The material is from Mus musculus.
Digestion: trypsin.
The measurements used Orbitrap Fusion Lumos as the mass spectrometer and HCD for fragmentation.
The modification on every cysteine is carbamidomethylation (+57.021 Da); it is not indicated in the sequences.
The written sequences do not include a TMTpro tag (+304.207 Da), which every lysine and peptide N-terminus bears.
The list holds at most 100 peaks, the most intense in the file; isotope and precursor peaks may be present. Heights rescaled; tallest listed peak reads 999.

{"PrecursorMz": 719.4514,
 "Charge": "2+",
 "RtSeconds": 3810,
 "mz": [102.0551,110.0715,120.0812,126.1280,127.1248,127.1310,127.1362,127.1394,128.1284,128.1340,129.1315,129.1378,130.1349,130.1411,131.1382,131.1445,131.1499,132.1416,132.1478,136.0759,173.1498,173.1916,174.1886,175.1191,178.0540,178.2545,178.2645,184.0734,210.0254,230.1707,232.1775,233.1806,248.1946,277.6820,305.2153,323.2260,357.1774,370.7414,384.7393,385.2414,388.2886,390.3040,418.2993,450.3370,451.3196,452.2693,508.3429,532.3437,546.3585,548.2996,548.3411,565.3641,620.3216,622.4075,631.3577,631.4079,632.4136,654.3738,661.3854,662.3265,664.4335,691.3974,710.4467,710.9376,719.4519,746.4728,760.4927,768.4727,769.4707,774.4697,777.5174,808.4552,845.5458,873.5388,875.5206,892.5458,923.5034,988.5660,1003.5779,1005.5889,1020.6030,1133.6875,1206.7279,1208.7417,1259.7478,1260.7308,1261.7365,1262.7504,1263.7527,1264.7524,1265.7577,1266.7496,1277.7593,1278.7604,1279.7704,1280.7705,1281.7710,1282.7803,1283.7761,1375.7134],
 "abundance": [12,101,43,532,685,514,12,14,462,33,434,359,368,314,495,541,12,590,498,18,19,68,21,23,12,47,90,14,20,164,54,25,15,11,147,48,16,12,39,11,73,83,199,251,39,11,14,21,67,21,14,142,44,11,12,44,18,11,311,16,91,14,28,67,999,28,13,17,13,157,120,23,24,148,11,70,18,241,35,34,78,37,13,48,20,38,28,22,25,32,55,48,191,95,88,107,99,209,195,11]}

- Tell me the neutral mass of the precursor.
  The m/z less the proton mass (1.00728), all multiplied by 2, is 1436.888 Da.

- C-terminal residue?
  It is lysine (K).

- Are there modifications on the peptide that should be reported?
  None to report.

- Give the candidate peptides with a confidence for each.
  LNELRGK (confidence 0.90)

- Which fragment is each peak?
  451.3196	y(1)
508.3429	y(2)
664.4335	y(3)
777.5174	y(4)
1020.6030	y(6)
418.2993	b(1)
532.3437	b(2)
661.3854	b(3)
774.4697	b(4)
760.4927	y(4)-NH3
1003.5779	y(6)-NH3
390.3040	a(1)
746.4728	a(4)
710.4467	precursor-H2O(2+)
710.9376	precursor-NH3(2+)
719.4519	precursor(2+)
357.1774	int. NEL
102.0551	E immonium
305.2153	tag ion
126.1280	tag reporter
127.1248	tag reporter
127.1310	tag reporter
127.1362	tag reporter
127.1394	tag reporter
128.1284	tag reporter
128.1340	tag reporter
129.1315	tag reporter
129.1378	tag reporter
130.1349	tag reporter
130.1411	tag reporter
131.1382	tag reporter
131.1445	tag reporter
131.1499	tag reporter
132.1416	tag reporter
132.1478	tag reporter